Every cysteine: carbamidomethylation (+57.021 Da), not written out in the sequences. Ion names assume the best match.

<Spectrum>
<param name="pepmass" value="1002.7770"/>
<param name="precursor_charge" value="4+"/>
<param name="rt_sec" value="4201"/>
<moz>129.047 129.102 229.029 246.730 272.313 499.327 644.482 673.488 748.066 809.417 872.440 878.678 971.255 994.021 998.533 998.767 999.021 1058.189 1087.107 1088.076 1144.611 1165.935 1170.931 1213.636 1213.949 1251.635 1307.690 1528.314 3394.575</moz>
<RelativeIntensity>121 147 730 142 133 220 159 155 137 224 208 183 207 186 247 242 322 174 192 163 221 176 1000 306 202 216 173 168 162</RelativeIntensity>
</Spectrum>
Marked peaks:
1087.11 y19++
1144.61 y20++ +D
1528.31 y28++
1213.64 y33+++
129.10 b2++ +KK
499.33 b4 +IE
998.53 precursor-NH3++++
Sequences that fit:
  KKIEPELDGSAQVTSHDASTNGLINFIKQQREARVQ | 0.60
  none of these | 0.40
Observed mass: 4007.079 Da

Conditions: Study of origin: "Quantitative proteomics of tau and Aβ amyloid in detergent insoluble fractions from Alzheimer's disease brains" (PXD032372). The material is from Homo sapiens. Sample details: material: frontal cortex; clinical group: Alzheimer's disease. Proteolysis was carried out with Lys-N. The peptide ions were fragmented by HCD; the mass spectrometer was Orbitrap Eclipse.